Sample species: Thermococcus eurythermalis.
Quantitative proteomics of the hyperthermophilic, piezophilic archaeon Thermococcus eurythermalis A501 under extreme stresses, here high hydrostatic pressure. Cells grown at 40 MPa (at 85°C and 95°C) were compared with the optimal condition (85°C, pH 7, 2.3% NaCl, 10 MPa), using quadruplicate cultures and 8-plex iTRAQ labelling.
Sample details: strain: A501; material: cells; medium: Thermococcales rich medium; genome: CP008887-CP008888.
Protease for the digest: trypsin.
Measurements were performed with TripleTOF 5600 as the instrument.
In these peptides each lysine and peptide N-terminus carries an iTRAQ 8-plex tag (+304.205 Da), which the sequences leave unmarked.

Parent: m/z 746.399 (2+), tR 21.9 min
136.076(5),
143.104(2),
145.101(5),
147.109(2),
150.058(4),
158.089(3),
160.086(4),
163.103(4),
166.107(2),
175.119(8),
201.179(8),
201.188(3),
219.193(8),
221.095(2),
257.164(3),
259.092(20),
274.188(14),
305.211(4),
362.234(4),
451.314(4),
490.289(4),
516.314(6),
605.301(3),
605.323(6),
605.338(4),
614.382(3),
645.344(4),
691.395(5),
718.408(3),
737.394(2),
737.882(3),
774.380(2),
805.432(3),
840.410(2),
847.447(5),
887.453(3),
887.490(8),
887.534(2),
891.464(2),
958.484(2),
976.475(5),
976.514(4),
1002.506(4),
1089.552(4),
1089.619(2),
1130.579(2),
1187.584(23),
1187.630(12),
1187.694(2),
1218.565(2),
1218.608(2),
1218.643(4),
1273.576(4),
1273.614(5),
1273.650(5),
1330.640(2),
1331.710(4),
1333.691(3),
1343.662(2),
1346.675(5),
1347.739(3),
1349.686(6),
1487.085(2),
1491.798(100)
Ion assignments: 175.119 [y1+] | 274.188 [y2+] | 516.314 [y4+] | 645.344 [y5+] | 887.490 [y7+] | 1002.506 [y8+] | 1130.579 [y9+] | 362.234 [b1+] | 490.289 [b2+] | 605.323 [b3+] | 718.408 [b4+] | 847.447 [b5+] | 976.475 [b6+] | 1089.552 [b7+] | 1218.608 [b8+] | 257.164 [y2-NH3+] | 958.484 [b6-H2O+] | 737.394 [precursor-H2O++] | 737.882 [precursor-NH3++] | 1491.798 [precursor+] | 305.211 [intact tag]
Shortlist:
- GQDIEELEVR (99%)
Modified residues: only the fixed ones
Calculated mass: 1490.7883 Da
Matched intensity: 50%
Precursor neutral mass: 1490.783 Da
Residues whose order the peaks leave open: none